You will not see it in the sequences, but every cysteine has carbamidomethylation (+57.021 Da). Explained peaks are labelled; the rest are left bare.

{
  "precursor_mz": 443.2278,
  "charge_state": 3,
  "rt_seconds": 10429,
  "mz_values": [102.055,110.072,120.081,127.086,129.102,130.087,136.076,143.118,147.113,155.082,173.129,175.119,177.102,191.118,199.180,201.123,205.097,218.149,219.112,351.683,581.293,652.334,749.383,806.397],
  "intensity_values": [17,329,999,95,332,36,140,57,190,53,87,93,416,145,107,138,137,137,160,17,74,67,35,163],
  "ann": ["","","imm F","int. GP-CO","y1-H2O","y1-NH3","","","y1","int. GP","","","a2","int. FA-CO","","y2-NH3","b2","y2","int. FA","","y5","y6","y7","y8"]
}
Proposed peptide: GFAFVGPAFTDAK
ID confidence: 99%
Formula: C64H90N14O17
Theoretical neutral mass: 1326.6608 Da
Bonds covered: 7 of 12
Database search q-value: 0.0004
Order not fixed by the main ion series: G1-F2, A3-V5, F9-D11

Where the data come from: The sample under study is from Pseudomonas putida KT2440. The study asks how loss of the tRNA pseudouridine synthases TruA or RluA changes the proteome of Pseudomonas putida, in relation to an elevated mutation frequency. Wild-type, truA deletion and rluA deletion strains were grown in three independent cultures each to mid-log phase and compared by label-free whole-cell proteomics. Recorded for this sample: strain: PaW85 (KT2440 isogenic); material: whole cells; genotype: wild type; medium: M9 glucose + casamino acids; time: mid-log phase. Protease for the digest: trypsin. The spectra were recorded on LTQ Orbitrap XL.